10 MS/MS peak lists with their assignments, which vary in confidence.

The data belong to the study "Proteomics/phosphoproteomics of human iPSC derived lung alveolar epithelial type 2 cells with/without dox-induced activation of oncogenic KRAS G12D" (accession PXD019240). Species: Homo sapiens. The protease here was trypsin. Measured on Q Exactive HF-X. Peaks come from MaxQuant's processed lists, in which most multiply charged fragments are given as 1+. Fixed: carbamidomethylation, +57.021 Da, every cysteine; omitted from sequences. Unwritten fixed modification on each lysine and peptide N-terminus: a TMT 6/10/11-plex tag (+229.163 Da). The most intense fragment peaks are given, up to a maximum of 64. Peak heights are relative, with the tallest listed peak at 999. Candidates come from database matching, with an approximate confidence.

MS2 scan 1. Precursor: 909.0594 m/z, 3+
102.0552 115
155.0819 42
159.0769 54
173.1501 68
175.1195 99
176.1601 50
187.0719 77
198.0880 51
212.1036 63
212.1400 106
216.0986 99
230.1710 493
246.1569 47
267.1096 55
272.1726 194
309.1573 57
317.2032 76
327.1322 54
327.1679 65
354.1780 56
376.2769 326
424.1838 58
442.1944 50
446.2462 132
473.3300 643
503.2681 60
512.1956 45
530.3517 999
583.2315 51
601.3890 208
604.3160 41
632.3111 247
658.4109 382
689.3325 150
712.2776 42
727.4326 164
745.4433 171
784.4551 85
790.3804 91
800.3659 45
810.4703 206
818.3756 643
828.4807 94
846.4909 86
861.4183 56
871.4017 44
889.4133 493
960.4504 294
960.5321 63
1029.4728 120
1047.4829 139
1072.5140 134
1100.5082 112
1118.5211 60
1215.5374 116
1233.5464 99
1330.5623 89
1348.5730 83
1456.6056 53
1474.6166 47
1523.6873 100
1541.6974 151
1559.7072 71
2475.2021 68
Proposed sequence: SEGEGEAASADDGS[Phospho]LNT[Phospho]SGAGPK 0.85 or SEGEGEAASADDGS[Phospho]LNTS[Phospho]GAGPK 0.15
The doubt is over which residue is modified.
Protein match: BRISC and BRCA1-A complex member 1 (BABAM1, Q9NWV8)
Fragment assignments (top candidate):
102.06	Imm-E
155.08	internal GP
159.08	internal AS
187.07	internal EG
198.09	internal SGA-H2O
216.10	internal SGA
230.17	intact tag
317.20	b1
376.28	y1
446.25	b2
473.33	y2
503.27	b3
530.35	y3
601.39	y4
604.32	a4
632.31	b4
658.41	y5
689.33	b5
727.43	y6-H2O
745.44	y6
790.38	a6
800.37	b6-H2O
818.38	b6
828.48	y7-H3PO4
861.42	a7
871.40	b7-H2O
889.41	b7
960.45	b8
1029.47	b9-H2O
1047.48	b9
1100.51	b10-H2O
1118.52	b10
1215.54	b11-H2O
1233.55	b11
1330.56	b12-H2O
1348.57	b12
1474.62	b14-H3PO4

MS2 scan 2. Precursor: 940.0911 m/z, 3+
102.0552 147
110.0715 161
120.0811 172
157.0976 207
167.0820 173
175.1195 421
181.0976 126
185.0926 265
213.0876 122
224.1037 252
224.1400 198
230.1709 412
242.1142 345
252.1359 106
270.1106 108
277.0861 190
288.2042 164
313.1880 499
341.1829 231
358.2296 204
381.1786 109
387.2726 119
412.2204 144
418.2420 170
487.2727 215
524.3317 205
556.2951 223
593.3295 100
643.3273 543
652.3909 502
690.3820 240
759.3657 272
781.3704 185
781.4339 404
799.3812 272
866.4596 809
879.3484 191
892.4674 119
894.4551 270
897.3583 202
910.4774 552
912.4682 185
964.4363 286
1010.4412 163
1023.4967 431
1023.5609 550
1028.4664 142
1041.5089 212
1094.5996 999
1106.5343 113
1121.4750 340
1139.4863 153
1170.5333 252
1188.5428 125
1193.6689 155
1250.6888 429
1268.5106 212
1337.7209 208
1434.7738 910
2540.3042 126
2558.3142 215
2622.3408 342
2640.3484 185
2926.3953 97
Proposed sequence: QES[Phospho]SSS[Phospho]LEM[Oxidation]PSGVALEEGAHVLR 0.50 or QES[Phospho]SS[Phospho]SLEM[Oxidation]PSGVALEEGAHVLR 0.30 or QESS[Phospho]SS[Phospho]LEM[Oxidation]PSGVALEEGAHVLR 0.10 or QESS[Phospho]S[Phospho]SLEM[Oxidation]PSGVALEEGAHVLR 0.10
The doubt is over which residue is modified.
Protein match: Trafficking protein particle complex subunit 10 (TRAPPC10, P48553)
Fragment assignments (top candidate):
102.06	Imm-E
110.07	Imm-H
157.10	internal GV
167.08	internal PS-H2O
175.12	y1
185.09	internal PS
224.10	internal PSG-H2O
230.17	intact tag
242.11	internal PSG
277.09	internal EM[Oxidation]
288.20	y2
341.18	internal PSGV
358.23	b1
387.27	y3
412.22	internal PSGVA
487.27	b2
524.33	y4
556.30	b3-H3PO4
643.33	b4-H3PO4
652.39	y6
781.43	y7
892.47	y8-H2O
897.36	b6-H3PO4
910.48	y8
912.47	y17^2+
1010.44	b7-H3PO4
1023.56	y9
1094.60	y10
1139.49	b8-H3PO4
1193.67	y11
1250.69	y12
1337.72	y13
1434.77	y14

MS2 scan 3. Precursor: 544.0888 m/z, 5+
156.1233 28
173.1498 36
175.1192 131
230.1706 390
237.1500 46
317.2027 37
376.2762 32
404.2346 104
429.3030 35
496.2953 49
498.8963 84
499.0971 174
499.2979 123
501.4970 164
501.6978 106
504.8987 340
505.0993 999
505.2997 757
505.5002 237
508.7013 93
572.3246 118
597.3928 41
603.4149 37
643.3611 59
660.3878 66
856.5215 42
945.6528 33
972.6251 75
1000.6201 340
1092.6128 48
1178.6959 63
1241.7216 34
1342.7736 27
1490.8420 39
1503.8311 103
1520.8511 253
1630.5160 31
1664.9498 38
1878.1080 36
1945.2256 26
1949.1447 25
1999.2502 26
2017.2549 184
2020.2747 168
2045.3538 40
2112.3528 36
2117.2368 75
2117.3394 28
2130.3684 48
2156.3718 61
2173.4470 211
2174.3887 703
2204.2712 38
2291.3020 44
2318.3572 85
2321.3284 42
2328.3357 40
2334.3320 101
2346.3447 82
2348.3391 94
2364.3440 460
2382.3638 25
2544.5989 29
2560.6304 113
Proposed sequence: SSPAAKPGSTPS[Phospho]RPSS[Phospho]AKR 0.40 or SSPAAKPGSTPS[Phospho]RPS[Phospho]SAKR 0.30 or SSPAAKPGST[Phospho]PSRPSS[Phospho]AKR 0.10 or SSPAAKPGST[Phospho]PSRPS[Phospho]SAKR 0.05 or none of these 0.15
The doubt is over which residue is modified.
Protein match: Microtubule-associated protein RP/EB family member 2 (MAPRE2, Q15555)
Fragment assignments (top candidate):
175.12	y1
230.17	intact tag
317.20	b1
404.23	b2
572.32	b4
603.41	y3
643.36	b5
856.52	y6-H3PO4
972.63	a6
1000.62	b6
1241.72	b9
1342.77	b10
1664.95	b13-H3PO4

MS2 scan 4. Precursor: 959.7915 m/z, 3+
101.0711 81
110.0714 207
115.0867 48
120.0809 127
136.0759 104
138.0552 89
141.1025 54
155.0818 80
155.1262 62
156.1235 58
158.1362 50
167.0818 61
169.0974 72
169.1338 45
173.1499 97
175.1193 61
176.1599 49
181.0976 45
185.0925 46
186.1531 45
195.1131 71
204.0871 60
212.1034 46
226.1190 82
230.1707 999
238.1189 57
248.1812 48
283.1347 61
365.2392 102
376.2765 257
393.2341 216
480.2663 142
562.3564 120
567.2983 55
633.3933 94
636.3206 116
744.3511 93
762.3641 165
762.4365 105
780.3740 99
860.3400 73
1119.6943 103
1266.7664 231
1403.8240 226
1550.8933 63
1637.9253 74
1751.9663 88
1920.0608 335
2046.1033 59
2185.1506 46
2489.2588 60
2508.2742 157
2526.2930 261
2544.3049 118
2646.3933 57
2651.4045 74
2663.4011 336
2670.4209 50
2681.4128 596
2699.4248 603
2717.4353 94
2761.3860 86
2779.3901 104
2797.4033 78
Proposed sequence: YSSS[Phospho]GS[Phospho]PANSFHFKEAWK 0.90
Protein match: Eukaryotic elongation factor 2 kinase (EEF2K, O00418)
Fragment assignments:
110.07	Imm-H
120.08	Imm-F
136.08	Imm-Y
230.17	intact tag
365.24	a1
376.28	y1
393.23	b1
480.27	b2
562.36	y2
567.30	b3
633.39	y3
636.32	b4-H3PO4
762.44	y4
860.34	b6-H3PO4
1119.69	y5
1266.77	y6
1403.82	y7
1550.89	y8
1637.93	y9
1751.97	y10
1920.06	y12
2046.10	y14-H3PO4

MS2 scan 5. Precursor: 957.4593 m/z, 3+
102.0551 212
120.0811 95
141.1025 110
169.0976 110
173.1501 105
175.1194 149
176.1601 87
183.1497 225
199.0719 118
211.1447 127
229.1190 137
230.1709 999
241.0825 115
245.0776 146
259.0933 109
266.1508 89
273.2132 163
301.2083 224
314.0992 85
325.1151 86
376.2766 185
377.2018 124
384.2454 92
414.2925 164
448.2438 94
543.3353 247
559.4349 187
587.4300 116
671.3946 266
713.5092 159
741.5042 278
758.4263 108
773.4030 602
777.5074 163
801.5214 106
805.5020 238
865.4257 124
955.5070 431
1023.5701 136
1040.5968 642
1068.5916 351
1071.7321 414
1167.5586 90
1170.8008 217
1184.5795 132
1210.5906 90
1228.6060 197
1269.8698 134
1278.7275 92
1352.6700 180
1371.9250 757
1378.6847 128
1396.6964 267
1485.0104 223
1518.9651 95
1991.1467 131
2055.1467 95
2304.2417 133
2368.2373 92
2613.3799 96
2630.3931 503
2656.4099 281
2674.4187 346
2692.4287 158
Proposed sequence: ALEQSQS[Phospho]LPLPAPTSTS[Phospho]PSRGNSR 0.75 or ALEQSQS[Phospho]LPLPAPTS[Phospho]TSPSRGNSR 0.05 or none of these 0.20
The doubt is over which residue is modified.
Fragment assignments (top candidate):
102.06	Imm-E
175.12	y1
230.17	intact tag
266.15	internal PAP
273.21	a1
301.21	b1
414.29	b2
543.34	b3
671.39	b4
758.43	b5
773.40	y7
955.51	b7-H3PO4
1068.59	b8-H3PO4
1210.59	b20-H2O^2+
1228.61	y12-H3PO4
1278.73	b10-H3PO4
1396.70	y14-H3PO4

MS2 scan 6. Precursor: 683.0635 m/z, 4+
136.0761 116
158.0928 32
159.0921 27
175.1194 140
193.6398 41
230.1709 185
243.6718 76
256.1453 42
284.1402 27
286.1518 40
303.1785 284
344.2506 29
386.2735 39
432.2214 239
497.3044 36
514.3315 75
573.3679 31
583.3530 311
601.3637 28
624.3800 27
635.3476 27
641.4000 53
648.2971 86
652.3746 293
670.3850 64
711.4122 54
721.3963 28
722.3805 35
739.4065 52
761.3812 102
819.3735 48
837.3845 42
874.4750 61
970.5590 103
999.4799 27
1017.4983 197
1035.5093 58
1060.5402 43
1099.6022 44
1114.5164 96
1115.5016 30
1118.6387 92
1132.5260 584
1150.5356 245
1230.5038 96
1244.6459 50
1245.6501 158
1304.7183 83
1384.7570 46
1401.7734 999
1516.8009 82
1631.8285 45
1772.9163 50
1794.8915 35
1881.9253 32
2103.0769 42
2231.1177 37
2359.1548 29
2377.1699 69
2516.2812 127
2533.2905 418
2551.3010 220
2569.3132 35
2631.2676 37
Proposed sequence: RQSS[Phospho]S[Phospho]YDDPWKITDEQR 0.90 or RQS[Phospho]SS[Phospho]YDDPWKITDEQR 0.05
The doubt is over which residue is modified.
Protein match: RalBP1-associated Eps domain-containing protein 1 (REPS1, Q96D71)
Fragment assignments (top candidate):
136.08	Imm-Y
158.09	y1-NH3
159.09	Imm-W
175.12	y1
193.64	b1^2+
230.17	intact tag
256.15	internal PW-CO
284.14	internal PW
286.15	y2-NH3
303.18	y2
386.27	b1
432.22	y3
497.30	b2-NH3
514.33	b2
573.37	a3
583.35	b3-H2O
601.36	b3
641.40	internal PWK
648.30	y5
670.39	b4-H3PO4
761.38	y6
837.38	b5-H3PO4
970.56	internal PWKITD
1118.64	y7
1230.50	b8-H3PO4
1304.72	y8
1384.76	y9-NH3
1401.77	y9
1516.80	y10
1631.83	y11
1794.89	y12

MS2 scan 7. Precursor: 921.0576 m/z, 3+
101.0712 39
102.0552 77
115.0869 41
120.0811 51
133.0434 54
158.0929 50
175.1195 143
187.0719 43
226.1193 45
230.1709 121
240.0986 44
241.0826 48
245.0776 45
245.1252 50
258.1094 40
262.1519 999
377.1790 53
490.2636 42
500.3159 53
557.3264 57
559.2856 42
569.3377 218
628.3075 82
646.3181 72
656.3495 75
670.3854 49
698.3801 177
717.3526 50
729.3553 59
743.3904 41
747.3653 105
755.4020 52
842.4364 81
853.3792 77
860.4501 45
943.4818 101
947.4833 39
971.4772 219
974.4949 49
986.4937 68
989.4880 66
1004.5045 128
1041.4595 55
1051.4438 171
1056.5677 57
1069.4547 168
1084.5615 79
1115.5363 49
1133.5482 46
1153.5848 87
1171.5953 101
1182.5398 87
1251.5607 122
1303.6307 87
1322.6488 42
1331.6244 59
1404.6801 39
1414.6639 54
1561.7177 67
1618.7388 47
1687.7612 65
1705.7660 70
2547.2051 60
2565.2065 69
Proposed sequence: RNS[Phospho]EGSELSCTEGSLTSS[Phospho]LDSR 0.90 or RNS[Phospho]EGSELSCTEGSLTS[Phospho]SLDSR 0.10
The doubt is over which residue is modified.
Protein match: Rho GTPase-activating protein 21 (ARHGAP21, Q5T5U3)
Fragment assignments (top candidate):
102.06	Imm-E
133.04	Imm-C(cam)
158.09	y1-NH3
175.12	y1
187.07	internal EG
230.17	intact tag
245.13	y2-NH3
262.15	y2
377.18	y3
490.26	y4
500.32	b2
559.29	y5-H3PO4
569.34	b3-H3PO4
646.32	y6-H3PO4
698.38	b4-H3PO4
747.37	y7-H3PO4
755.40	b5-H3PO4
842.44	b6-H3PO4
853.38	b5
860.45	y8-H3PO4
947.48	y9-H3PO4
971.48	b7-H3PO4
1004.50	y10-H3PO4
1041.46	a7
1051.44	b7-H2O
1069.45	b7
1084.56	b8-H3PO4
1133.55	y11-H3PO4
1171.60	b9-H3PO4
1182.54	b8
1251.56	b9-H2O
1331.62	b10-H3PO4
1561.72	b12-H3PO4
1618.74	b13-H3PO4
1705.77	b14-H3PO4

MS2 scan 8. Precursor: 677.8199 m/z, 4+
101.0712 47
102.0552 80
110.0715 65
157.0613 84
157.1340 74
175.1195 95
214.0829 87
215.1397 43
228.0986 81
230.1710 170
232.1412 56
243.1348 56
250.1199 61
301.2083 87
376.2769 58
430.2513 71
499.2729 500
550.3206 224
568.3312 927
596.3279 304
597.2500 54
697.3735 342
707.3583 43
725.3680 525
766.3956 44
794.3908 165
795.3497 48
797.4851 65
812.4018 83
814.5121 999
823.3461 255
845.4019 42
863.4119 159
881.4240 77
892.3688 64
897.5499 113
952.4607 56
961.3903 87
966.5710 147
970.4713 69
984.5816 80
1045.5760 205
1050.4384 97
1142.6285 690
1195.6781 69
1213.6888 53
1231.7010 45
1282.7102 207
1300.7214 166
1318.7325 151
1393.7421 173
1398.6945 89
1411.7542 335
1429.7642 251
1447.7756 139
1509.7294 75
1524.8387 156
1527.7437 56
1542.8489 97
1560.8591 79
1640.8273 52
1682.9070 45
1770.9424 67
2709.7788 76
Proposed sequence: AES[Phospho]PESSAIESTQST[Phospho]PQKGR 0.90 or AES[Phospho]PESSAIESTQS[Phospho]TPQKGR 0.10
The doubt is over which residue is modified.
Protein match: Sister chromatid cohesion protein PDS5 homolog B (PDS5B, Q9NTI5)
Fragment assignments (top candidate):
101.07	Imm-Q
102.06	Imm-E
175.12	y1
215.14	internal IE-CO
230.17	intact tag
232.14	y2
243.13	internal IE
301.21	b1
430.25	b2
499.27	b3-H3PO4
596.33	b4-H3PO4
597.25	b3
725.37	b5-H3PO4
795.35	a5
797.49	y5-NH3
812.40	b6-H3PO4
814.51	y5
823.35	b5
892.37	b6-H2O
897.55	y6-H3PO4
970.47	b8-H3PO4
984.58	y7-H3PO4
1050.44	b8-H2O
1213.69	y9-H3PO4
1300.72	y10-H3PO4
1398.69	y10
1429.76	y11-H3PO4
1509.73	y11-H2O
1527.74	y11
1542.85	y12-H3PO4
1640.83	y12

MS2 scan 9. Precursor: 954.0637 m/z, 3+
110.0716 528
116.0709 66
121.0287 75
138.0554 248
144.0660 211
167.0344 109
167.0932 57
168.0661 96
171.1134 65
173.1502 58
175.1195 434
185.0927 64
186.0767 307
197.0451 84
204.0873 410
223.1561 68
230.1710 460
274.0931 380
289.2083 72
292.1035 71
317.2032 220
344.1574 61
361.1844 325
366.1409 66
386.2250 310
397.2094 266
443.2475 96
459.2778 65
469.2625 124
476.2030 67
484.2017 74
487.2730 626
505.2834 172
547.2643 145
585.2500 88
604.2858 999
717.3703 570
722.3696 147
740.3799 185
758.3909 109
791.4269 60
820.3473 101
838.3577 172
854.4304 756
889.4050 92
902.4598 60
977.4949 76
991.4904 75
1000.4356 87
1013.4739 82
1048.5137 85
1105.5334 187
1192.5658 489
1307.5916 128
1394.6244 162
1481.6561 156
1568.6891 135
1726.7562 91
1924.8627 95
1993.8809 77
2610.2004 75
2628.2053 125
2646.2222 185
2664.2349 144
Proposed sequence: SS[Phospho]TPSS[Phospho]PTGTSSSDSGGHHIGWGER 0.35 or SS[Phospho]TPSSPT[Phospho]GTSSSDSGGHHIGWGER 0.20 or SS[Phospho]TPS[Phospho]SPTGTSSSDSGGHHIGWGER 0.10 or SSTPS[Phospho]S[Phospho]PTGTSSSDSGGHHIGWGER 0.10 or none of these 0.25
The doubt is over which residue is modified.
Fragment assignments (top candidate):
110.07	Imm-H
171.11	internal IG
175.12	y1
185.09	internal PS
230.17	intact tag
289.21	a1
317.20	b1
344.16	y3-NH3
361.18	y3
386.23	b2-H3PO4
484.20	b2
487.27	b3-H3PO4
547.26	y4
585.25	b3
604.29	y5
717.37	y6
838.36	b6-H3PO4
854.43	y7
991.49	y8
1048.51	y9
1105.53	y10
1192.57	y11
1307.59	y12
1394.62	y13
1481.66	y14
1568.69	y15
1726.76	y17
1924.86	y19
1993.88	y20-H3PO4

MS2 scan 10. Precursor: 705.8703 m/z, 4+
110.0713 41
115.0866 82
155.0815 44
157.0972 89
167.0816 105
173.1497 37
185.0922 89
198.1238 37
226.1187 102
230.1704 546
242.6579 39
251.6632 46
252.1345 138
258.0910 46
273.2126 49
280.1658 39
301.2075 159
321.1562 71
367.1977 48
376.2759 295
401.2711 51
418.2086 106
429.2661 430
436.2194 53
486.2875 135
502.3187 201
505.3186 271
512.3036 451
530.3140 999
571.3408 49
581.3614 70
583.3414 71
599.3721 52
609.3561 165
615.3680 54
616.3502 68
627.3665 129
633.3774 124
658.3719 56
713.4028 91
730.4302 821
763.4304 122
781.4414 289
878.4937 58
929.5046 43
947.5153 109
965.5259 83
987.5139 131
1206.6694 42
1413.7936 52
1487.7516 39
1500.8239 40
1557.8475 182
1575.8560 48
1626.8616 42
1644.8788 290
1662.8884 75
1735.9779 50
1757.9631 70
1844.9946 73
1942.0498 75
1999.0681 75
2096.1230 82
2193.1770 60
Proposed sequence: AQTPPGPSLSGSKS[Phospho]PCPQEK 0.85 or AQTPPGPSLSGS[Phospho]KSPCPQEK 0.05
The doubt is over which residue is modified.
Protein match: Serine/arginine repetitive matrix protein 2 (SRRM2, Q9UQ35)
Fragment assignments (top candidate):
155.08	internal PG
157.10	internal PS-CO
167.08	internal PS-H2O
185.09	internal PS
198.12	internal PQ-CO
226.12	internal PQ
230.17	intact tag
252.13	internal PPG
258.09	internal PC
273.21	a1
301.21	b1
376.28	y1
401.27	a2
429.27	b2
436.22	internal PPGPS
502.32	a3
505.32	y2
512.30	b3-H2O
530.31	b3
599.37	a4
609.36	b4-H2O
615.37	y3-H2O
616.35	y3-NH3
627.37	b4
633.38	y3
713.40	y4-NH3
730.43	y4
763.43	b6-H2O
781.44	b6
878.49	b7
947.52	b8-H2O
965.53	b8
987.51	y6
1413.79	y8-H3PO4
1500.82	y9-H3PO4
1557.85	y10-H3PO4
1644.88	y11-H3PO4
1735.98	b14-H3PO4
1757.96	y12-H3PO4
1844.99	y13-H3PO4
1942.05	y14-H3PO4
1999.07	y15-H3PO4
2096.12	y16-H3PO4
2193.18	y17-H3PO4